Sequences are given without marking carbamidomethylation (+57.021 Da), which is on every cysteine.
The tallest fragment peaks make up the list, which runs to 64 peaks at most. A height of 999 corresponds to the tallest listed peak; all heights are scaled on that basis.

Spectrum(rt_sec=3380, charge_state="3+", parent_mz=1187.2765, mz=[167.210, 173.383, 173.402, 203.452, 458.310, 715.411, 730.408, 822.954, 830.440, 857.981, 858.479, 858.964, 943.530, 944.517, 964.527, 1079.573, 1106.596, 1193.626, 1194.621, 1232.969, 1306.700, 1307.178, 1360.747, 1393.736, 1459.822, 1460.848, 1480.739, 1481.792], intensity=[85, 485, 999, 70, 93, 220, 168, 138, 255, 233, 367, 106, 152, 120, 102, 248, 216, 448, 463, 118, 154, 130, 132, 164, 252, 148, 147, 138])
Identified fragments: y4 = 458.31, y7 = 715.41, b13++ = 730.41, y8 = 830.44, b16-H2O++ = 857.98, b16-H2O++ M+1 = 858.48, y9 = 943.53, b8 = 964.53, b9 = 1079.57, y10 = 1106.60, y11 = 1193.63, y11 M+1 = 1194.62, y12 = 1306.70, b12 = 1360.75, y13 = 1393.74, b13 = 1459.82, y14 = 1480.74
Peptide call: HLPGIWFLDPALVTTAMSESSISYLDGEAGILR
Probability: 0.90
Modified residues: none
Molecular formula: C162H251N39O49S
Theoretical neutral mass: 3558.8069 Da
Precursor mass error: +0.2 ppm
Cleavages seen: 13 of 32
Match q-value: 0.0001
Protein: Citrate synthase (aarA, A0A0D8FWD8)
Species: Ferrimicrobium acidiphilum
Neutral mass: 3558.808 Da
Stretches of unproven order: H1-L8, P10-L12, T14-E19, G27-A29, G30-R33

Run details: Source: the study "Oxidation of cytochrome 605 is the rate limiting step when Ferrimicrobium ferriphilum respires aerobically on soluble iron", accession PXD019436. Taxonomy: Ferrimicrobium acidiphilum DSM 19497. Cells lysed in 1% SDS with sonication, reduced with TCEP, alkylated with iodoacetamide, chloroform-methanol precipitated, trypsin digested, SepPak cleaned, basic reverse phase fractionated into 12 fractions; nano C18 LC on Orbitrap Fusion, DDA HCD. The protease used was trypsin. The measurements used Orbitrap Fusion as the mass spectrometer and HCD for fragmentation.